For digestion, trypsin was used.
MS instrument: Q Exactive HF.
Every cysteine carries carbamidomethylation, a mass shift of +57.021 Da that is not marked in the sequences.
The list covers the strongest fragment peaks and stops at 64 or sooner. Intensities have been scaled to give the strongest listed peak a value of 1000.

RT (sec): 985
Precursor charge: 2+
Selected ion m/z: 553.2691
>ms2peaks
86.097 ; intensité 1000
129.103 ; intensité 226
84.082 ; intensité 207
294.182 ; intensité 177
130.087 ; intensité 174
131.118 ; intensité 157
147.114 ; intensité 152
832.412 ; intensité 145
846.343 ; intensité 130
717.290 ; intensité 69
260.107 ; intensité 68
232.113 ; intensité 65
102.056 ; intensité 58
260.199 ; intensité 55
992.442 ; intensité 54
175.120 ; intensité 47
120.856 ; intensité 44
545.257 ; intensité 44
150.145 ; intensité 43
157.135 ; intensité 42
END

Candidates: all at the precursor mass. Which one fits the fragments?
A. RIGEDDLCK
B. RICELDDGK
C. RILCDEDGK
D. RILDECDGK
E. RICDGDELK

The answer is E. Matched b and y ions stand at 1 for A, 1 for B, 1 for C, 1 for D and 5 for E.

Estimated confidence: firm
Peak identities: 147.11 (y1), 260.20 (y2), 545.26 (b4), 717.29 (b6), 846.34 (b7), 129.10 (y1-H2O), 130.09 (y1-NH3), 84.08 (imm(K-NH3)), 86.10 (imm(L/I)), 102.06 (imm(E))